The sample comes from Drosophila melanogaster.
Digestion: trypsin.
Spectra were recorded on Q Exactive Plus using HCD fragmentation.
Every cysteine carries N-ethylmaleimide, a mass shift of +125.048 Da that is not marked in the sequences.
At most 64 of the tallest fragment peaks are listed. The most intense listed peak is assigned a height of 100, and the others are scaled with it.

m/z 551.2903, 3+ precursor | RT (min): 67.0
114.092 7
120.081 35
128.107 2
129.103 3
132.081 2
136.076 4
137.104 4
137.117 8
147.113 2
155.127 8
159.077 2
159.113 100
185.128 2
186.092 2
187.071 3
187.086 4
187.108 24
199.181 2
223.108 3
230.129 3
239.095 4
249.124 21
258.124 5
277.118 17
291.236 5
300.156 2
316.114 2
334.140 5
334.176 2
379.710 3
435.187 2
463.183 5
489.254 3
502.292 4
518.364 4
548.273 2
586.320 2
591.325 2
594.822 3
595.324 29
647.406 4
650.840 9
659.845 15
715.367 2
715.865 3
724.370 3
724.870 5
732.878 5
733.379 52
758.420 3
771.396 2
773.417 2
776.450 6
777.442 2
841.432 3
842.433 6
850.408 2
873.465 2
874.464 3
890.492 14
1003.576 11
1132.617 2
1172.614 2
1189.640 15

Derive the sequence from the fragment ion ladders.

Neutral precursor mass: 1650.849 Da, from m/z 551.2903 at charge 3+.

The y ions, taken from the C-terminus, build up from water plus a proton (19.018):
y1 155.127: +136.109 = K(+8.01)
y2 291.236: +136.109 = K(+8.01)
y4 518.364: +227.128 = a gap (could be A + R, or L/I + N, or Q + V, in either order)
y5 647.406: +129.042 = E
y6 776.450: +129.044 = E
y7 890.492: +114.042 = N
y8 1003.576: +113.084 = L/I
y9 1132.617: +129.041 = E
y10 1189.640: +57.023 = G
Step from the final y ion to the whole peptide (MH+): 462.22 = an open gap

b-ion ladder, read starting at the N-terminus, from a single proton (1.007):
b2 187.108: +186.101 = a gap (could be S + V, in either order)
b3 334.176: +147.068 = F

Joining the ladders at b 334.176 and y 1189.640: 129.05 = E

These singly charged ions give only part of the sequence: [gap 186.101]FEGELNEE[gap 227.128]K[+8.0142]K[+8.0142]. I and L are not distinguished.

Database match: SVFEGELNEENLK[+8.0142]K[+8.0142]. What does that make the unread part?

186.101: SV, 186.100 by calculation
227.128: NL, 227.127 by calculation
The whole peptide comes to 1650.844 Da, against 1650.849 measured.

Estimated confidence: near certain
Peak labels:
m/z 155.127: y1 +K[+8.0142]
m/z 291.236: y2 +K[+8.0142]
m/z 518.364: y4 +NL
m/z 647.406: y5 +E
m/z 776.450: y6 +E
m/z 890.492: y7 +N
m/z 1003.576: y8 +L
m/z 502.292: y8++
m/z 1132.617: y9 +E
m/z 1189.640: y10 +G
m/z 595.324: y10++
m/z 659.845: y11++ +E
m/z 733.379: y12++ +F
m/z 489.254: y12+++
m/z 187.108: b2 +SV
m/z 334.176: b3 +F
m/z 137.117: y1-H2O
m/z 873.465: y7-NH3
m/z 1172.614: y10-NH3
m/z 586.320: y10-H2O++
m/z 650.840: y11-H2O++
m/z 724.370: y12-H2O++
m/z 724.870: y12-NH3++
m/z 159.113: a2
m/z 159.077: EG-CO internal
m/z 187.071: EG internal
m/z 249.124: FE-CO internal
m/z 277.118: FE internal
m/z 300.156: GEL internal
m/z 316.114: EGE internal
m/z 334.140: FEG internal
m/z 463.183: FEGE internal
m/z 120.081: immonium F